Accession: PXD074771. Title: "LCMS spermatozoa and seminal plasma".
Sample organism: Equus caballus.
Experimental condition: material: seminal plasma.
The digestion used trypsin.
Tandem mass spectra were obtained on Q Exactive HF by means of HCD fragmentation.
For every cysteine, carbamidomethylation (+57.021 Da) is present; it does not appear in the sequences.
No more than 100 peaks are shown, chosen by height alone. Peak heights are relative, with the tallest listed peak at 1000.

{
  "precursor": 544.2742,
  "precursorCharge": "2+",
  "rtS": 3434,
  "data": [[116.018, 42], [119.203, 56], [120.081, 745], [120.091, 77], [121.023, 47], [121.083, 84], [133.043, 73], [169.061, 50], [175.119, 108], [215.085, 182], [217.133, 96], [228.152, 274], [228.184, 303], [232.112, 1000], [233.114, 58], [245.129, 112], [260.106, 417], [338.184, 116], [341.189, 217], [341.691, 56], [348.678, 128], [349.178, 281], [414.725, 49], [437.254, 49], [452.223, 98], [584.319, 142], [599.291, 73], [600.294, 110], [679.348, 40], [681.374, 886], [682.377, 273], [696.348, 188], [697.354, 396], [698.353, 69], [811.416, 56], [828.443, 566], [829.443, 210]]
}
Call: CVFPFVYR (confidence 99%)
Mods: only the fixed ones; Calculated mass: 1086.5321 Da; Precursor neutral mass: 1086.534 Da; Stretches of unproven order: C1-V2
Annotation: 175.12 -> y1 | 338.18 -> y2 | 437.25 -> y3 | 584.32 -> y4 | 681.37 -> y5 | 341.19 -> y5(2+) | 828.44 -> y6 | 414.73 -> y6(2+) | 260.11 -> b2 | 811.42 -> y6-NH3 | 133.04 -> a1 | 232.11 -> a2 | 217.13 -> internal FP-CO | 245.13 -> internal FP | 120.08 -> F immonium | 121.08 -> F immonium+i | 233.11 -> a2+i | 341.69 -> y5(2+)+i | 682.38 -> y5+i | 829.44 -> y6+i